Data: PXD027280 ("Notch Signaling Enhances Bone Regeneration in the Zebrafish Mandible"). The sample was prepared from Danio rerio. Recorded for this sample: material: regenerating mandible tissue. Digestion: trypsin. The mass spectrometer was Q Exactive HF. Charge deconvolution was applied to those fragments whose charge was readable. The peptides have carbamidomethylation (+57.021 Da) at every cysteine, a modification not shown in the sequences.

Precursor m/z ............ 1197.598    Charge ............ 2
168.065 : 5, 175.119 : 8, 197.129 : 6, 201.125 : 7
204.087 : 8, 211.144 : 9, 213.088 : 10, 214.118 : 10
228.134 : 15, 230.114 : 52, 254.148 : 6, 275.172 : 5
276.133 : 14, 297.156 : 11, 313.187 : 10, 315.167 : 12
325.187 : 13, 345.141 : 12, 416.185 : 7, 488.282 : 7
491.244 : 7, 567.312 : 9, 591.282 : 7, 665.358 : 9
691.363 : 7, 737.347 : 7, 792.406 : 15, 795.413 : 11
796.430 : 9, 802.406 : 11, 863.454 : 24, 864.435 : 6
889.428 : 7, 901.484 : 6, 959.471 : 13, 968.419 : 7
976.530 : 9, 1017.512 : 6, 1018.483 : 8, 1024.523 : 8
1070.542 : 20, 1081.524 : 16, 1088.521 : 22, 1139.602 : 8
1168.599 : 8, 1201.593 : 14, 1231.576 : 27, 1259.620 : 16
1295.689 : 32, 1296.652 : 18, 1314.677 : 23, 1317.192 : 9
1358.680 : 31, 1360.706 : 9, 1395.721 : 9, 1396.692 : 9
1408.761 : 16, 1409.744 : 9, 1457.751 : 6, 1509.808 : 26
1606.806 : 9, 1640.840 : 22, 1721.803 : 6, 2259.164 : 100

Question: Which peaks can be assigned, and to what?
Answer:
* 275.17 = y(2) +QK
* 491.24 = y(4) +SE
* 691.36 = y(6) +SL
* 792.41 = y(7) +T
* 863.45 = y(8) +A
* 976.53 = y(9) +L
* 1139.60 = y(10) +Y
* 1295.69 = y(12) +VG
* 1408.76 = y(13) +L
* 1509.81 = y(14) +T
* 1640.84 = y(15) +M
* 591.28 = b(5)
* 968.42 = b(8)-18
* 345.14 = internal SEQ

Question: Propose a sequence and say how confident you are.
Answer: {"VSFQEYMTLVGYLATSLSEQK": 0.90, "VSQFEYMTLVGYLATSLSEQK": 0.05}
The order of two neighbouring residues is in doubt.